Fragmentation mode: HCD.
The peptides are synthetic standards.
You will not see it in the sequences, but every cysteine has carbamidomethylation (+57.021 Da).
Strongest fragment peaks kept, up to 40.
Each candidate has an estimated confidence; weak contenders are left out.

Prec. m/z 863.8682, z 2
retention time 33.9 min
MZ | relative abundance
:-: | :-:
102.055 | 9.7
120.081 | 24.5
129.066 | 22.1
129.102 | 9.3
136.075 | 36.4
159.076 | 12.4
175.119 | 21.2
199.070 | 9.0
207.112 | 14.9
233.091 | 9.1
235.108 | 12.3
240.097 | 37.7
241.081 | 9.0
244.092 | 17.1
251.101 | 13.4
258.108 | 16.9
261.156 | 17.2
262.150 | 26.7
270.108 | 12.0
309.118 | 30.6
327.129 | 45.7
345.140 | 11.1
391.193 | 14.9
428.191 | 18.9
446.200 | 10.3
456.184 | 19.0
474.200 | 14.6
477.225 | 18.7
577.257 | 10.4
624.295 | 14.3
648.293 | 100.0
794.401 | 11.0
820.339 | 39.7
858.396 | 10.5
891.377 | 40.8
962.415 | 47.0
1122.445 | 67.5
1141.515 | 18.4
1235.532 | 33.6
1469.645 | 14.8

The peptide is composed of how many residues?
The peptide has 16 residues.

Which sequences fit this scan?
EQSFLCAAGDAGEESR (0.99)

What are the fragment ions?
102.055 → a1
120.081 → immonium F
129.066 → int AG
175.119 → y1
207.112 → int SF-CO
235.108 → int SF
240.097 → b2-H2O
241.081 → b2-NH3
244.092 → int AGD
258.108 → b2
262.150 → y2
327.129 → b3-H2O
345.140 → b3
391.193 → y3
474.200 → b4-H2O
577.257 → y5
648.293 → y6
820.339 → y8
891.377 → y9
962.415 → y10
1122.445 → y11
1235.532 → y12

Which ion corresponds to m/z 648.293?
At m/z 648.293: y6, corresponding to the last 6 residues (AGEESR), charge 1+.

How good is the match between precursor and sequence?
Theoretical m/z 863.8705; mass error -2.7 ppm.

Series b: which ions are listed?
b2 and b3.

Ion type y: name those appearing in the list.
y1, y2, y3, y5, y6, y8, y9, y10, y11 and y12.